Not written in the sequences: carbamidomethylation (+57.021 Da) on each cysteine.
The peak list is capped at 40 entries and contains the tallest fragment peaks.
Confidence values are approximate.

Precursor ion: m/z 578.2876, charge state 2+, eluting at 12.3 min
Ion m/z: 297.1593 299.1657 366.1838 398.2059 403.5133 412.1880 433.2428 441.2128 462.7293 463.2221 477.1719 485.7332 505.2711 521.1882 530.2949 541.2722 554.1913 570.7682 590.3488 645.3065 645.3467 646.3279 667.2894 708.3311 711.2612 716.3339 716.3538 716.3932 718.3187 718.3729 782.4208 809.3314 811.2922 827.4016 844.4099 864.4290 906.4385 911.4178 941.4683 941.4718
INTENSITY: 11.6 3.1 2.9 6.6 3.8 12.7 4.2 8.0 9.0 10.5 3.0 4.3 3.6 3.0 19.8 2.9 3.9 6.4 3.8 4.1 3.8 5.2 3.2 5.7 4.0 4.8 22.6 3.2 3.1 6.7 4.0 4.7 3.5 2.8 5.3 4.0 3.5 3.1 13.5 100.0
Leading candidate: DVPQADPAQSK
Est. probability: 0.99
Explained intensity: 23% | Bonds covered: 5 of 10 | Source protein: Leu/Ile/Val-binding protein homolog 6 (BruAb2_0578, Q578E0) | Observed mass: 1154.561 Da | Order not shown by the fragments: D1-V2, A5-D6, A8-K11
Assigned peaks:
| m/z | ion |
|---|---|
| 433.24 | y4 |
| 462.73 | y9-17^2+ |
| 530.29 | y5 |
| 716.35 | y7 |
| 827.40 | y8-17 |
| 844.41 | y8 |
| 941.47 | y9 |

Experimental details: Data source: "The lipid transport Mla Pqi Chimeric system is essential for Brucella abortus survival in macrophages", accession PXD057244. Species: Brucella abortus. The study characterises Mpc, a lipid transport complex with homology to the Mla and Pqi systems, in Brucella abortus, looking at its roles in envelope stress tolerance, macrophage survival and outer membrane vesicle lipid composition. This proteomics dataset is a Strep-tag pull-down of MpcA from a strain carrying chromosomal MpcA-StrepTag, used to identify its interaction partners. Sample details: material: cell lysate; extract: Strep-tag affinity pull-down of MpcA (MagStrep XT beads). The protein sample was treated with trypsin for digestion. MS used: timsTOF Pro.